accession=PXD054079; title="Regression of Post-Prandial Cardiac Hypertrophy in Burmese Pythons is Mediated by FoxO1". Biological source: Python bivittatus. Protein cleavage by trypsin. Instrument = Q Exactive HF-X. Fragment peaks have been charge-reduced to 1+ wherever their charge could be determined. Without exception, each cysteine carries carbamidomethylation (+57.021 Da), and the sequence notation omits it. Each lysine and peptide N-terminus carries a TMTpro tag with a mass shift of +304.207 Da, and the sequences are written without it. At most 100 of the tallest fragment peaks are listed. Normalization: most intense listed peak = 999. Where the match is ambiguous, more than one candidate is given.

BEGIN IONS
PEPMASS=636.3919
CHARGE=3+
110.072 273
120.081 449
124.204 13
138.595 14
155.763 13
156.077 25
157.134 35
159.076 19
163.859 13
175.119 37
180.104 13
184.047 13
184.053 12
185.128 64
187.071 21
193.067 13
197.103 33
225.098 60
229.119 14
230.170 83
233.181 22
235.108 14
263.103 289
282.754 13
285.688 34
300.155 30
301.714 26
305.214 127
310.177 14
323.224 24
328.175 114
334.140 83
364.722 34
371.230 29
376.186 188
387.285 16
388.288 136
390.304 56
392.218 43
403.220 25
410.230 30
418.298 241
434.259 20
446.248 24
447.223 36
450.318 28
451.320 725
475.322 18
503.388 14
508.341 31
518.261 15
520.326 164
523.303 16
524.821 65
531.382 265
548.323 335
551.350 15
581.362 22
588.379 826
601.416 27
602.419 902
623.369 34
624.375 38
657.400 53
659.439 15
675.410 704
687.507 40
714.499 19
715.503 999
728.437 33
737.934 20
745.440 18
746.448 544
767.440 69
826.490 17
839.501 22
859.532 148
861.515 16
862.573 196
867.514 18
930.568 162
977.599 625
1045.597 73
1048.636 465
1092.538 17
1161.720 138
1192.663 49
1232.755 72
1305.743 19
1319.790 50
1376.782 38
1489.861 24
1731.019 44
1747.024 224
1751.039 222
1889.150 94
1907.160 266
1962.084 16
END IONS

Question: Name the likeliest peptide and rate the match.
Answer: LLALFDALASHK
Assignment confidence: very high, 99%
Close rivals: none close

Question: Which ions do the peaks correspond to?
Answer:
* 451.320 = y1
* 588.379 = y2
* 675.410 = y3
* 746.448 = y4
* 859.532 = y5
* 930.568 = y6
* 1045.597 = y7
* 523.303 = y7++
* 1192.663 = y8
* 1305.743 = y9
* 1376.782 = y10
* 1489.861 = y11
* 745.440 = y11++
* 418.298 = b1
* 531.382 = b2
* 602.419 = b3
* 715.503 = b4
* 862.573 = b5
* 977.599 = b6
* 1048.636 = b7
* 1161.720 = b8
* 1232.755 = b9
* 1319.790 = b10
* 657.400 = y3-H2O
* 728.437 = y4-H2O
* 364.722 = y4-H2O++
* 390.304 = a1
* 503.388 = a2
* 687.507 = a4
* 1907.160 = p
* 157.134 = int(LA-CO)
* 159.076 = int(AS)
* 185.128 = int(LA)
* 187.071 = int(DA)
* 197.103 = int(SH-CO)
* 225.098 = int(SH)
* 235.108 = int(FD-CO)
* 263.103 = int(FD)
* 300.155 = int(DAL)
* 334.140 = int(FDA)
* 376.186 = int(LFD)
* 447.223 = int(ALFD)
* 110.072 = imm H
* 120.081 = imm F
* 305.214 = whole tag

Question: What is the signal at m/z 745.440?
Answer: The ion at m/z 745.440 is y11++, corresponding to the last 11 residues (LALFDALASHK), charge 2+.

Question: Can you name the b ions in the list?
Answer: b1, b2, b3, b4, b5, b6, b7, b8, b9 and b10.

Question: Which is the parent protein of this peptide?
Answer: Protein virilizer homolog isoform X1 (VIRMA, A0A9F2WEA8), residues 1242 to 1253.